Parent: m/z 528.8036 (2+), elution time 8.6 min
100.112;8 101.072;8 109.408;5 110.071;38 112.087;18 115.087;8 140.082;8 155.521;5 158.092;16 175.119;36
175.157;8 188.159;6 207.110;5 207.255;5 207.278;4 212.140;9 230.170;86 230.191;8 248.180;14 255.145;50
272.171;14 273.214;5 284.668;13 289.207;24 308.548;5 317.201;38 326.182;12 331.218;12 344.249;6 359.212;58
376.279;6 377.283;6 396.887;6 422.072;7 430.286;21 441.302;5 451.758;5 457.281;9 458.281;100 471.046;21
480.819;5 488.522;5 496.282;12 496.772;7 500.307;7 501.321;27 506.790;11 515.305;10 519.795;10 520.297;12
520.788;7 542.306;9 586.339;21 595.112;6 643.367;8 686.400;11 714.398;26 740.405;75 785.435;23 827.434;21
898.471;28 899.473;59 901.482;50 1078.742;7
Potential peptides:
1) (tmt)-SPTAQAPR (secure, 99%)
PTMs: a TMT 6/10/11-plex tag on the N-terminus; Elemental formula: C42[13C]4H78N13[15N]O14; Theoretical neutral mass: 1055.5926 Da; Precursor error: -0.0 ppm; Matched intensity: 42%; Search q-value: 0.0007; Precursor neutral mass: 1055.593 Da; Stretches of unproven order: P2-T3
Peak identities: 230.170: cleaved tag, 740.405: y7, 255.145: y2-NH3, 317.201: b1, 175.119: y1, 714.398: b5, 289.207: a1, 785.435: b6, 586.339: b4, 112.087: imm. R-NH3, 158.092: y1-NH3, 272.171: y2, 326.182: y3-NH3, 520.297: parent-NH3 2+, 686.400: a5, 519.795: parent-H2O 2+, 515.305: b3, 542.306: y5, 101.072: imm. Q

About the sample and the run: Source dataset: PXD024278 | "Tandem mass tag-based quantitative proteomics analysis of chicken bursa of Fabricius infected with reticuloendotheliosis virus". Sampled organism(s): Gallus gallus. Digestion of the proteins employed trypsin. The peptide ions were fragmented by HCD; the mass spectrometer was Q Exactive Plus.